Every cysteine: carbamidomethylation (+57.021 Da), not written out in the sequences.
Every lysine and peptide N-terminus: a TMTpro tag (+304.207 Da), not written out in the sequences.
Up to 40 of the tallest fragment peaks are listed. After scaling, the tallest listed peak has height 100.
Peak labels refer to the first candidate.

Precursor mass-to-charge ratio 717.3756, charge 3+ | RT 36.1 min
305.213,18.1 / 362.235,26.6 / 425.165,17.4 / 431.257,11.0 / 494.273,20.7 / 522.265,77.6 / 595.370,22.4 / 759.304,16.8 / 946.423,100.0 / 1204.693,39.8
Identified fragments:
946.423 b6
522.265 b2
1204.693 y8
362.235 b1
595.370 y3
494.273 a2
305.213 cleaved tag
425.165 int(PPDD)
Top candidate: GCPPDDIENPRGSK (90%)
Modifications: only the fixed ones | Formula: C78[13C]14H150N22[15N]4O30S | Explained intensity: 92% | Cleavages seen: 4 of 13 | Protein match: Integrin beta-1 (ITGB1, P05556) | Species: Homo sapiens | Measured neutral mass: 2149.105 Da

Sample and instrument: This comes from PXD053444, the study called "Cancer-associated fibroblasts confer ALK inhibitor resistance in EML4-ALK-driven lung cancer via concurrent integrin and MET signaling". The sample analysed here came from Homo sapiens. Urea lysis, reduction/alkylation, Lys-C digestion, TMTpro 16-plex labelling, pooling, high-pH reversed-phase fractionation into 24 concatenated fractions; nanoLC C18 120-min gradient, Q Exactive HF-X, top-20 DDA.